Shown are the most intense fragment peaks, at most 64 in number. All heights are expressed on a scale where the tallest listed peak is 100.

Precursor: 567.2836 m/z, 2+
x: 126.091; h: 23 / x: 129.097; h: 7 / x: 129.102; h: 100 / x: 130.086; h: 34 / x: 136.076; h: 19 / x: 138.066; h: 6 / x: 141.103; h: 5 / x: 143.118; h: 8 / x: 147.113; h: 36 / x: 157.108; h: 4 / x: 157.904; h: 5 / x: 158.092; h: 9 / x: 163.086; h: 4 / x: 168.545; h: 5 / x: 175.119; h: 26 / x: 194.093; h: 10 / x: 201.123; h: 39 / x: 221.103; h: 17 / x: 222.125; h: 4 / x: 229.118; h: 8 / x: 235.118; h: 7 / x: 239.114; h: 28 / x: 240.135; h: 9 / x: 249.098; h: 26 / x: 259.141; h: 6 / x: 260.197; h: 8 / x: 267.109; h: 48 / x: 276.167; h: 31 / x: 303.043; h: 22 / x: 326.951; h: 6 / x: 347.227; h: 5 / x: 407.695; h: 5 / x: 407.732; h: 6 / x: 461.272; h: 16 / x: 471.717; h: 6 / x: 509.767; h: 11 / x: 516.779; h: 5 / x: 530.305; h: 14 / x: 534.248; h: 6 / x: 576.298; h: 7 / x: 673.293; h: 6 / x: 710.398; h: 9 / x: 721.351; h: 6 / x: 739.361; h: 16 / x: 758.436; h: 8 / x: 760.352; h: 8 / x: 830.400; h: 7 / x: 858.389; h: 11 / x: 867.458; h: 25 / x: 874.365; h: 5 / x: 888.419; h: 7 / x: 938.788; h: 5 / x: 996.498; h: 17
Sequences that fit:
  HEKYDNSLK (very strong)
Molecular formula: C49H76N14O17
Matched intensity: 52%
Protein: Glyceraldehyde-3-phosphate dehydrogenase (GAPDH, P04406)
Precursor neutral mass: 1132.553 Da
Termini: one end was not made by the enzyme
Stretches of unproven order: none
Labelled peaks: 129.102 [y1-H2O] | 130.086 [y1-NH3] | 136.076 [Imm-Y] | 147.113 [y1] | 239.114 [a2] | 249.098 [b2-H2O] | 260.197 [y2] | 267.109 [b2] | 347.227 [y3] | 461.272 [y4] | 576.298 [y5] | 673.293 [b5] | 721.351 [y6-H2O] | 739.361 [y6] | 867.458 [y7] | 874.365 [b7] | 996.498 [y8]

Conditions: The sample was sourced from Homo sapiens. Conditions of this sample: material: organoid conditioned medium; treatment: forskolin; dose: 10 µM; time: 24 h secretion after 5 days differentiation; extract: 10 kDa filtrate, endogenous peptides. Protein cleavage by trypsin. Instrument used: Q Exactive HF. Fragmentation used: HCD.